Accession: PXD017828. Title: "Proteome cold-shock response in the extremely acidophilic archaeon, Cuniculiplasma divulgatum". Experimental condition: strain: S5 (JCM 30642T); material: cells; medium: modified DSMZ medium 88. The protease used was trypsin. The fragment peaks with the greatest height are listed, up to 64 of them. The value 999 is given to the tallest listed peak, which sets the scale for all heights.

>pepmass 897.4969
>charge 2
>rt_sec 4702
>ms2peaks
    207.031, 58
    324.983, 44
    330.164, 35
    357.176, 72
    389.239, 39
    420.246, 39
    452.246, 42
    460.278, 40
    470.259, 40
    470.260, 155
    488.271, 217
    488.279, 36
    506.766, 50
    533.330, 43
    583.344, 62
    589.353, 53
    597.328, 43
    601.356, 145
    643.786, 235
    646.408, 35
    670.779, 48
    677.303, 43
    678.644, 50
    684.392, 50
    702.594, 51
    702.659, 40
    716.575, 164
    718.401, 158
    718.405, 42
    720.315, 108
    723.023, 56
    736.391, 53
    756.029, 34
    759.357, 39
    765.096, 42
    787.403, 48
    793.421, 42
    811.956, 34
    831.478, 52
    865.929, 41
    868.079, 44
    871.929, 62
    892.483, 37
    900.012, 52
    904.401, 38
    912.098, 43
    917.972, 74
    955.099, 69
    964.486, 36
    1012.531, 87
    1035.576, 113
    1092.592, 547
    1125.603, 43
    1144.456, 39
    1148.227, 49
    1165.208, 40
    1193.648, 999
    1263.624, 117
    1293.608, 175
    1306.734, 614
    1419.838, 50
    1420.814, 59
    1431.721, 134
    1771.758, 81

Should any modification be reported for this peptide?
The answer is no.

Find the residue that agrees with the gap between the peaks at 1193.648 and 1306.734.
The gap is 113.086, which matches leucine or isoleucine (L/I), residue mass 113.084.

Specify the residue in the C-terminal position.
The residue is lysine (K).

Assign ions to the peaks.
[(389.239, "y3+ +IEK"), (589.353, "y5+ +SI"), (718.401, "y6+ +E"), (831.478, "y7+ +I"), (1035.576, "y9+ +GF"), (1092.592, "y10+ +G"), (1193.648, "y11+ +T"), (597.328, "y11++"), (1306.734, "y12+ +I"), (488.271, "b5+"), (601.356, "b6+ +I"), (357.176, "b4-H2O+"), (470.260, "b5-H2O+"), (583.344, "b6-H2O+"), (684.392, "b7-H2O+"), (460.278, "a5+"), (330.164, "int IES")]

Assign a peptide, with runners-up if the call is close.
TATTLITGGFIESIIEK (prob. 99%)

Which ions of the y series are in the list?
y3, y5, y6, y7, y9, y10, y11 and y12.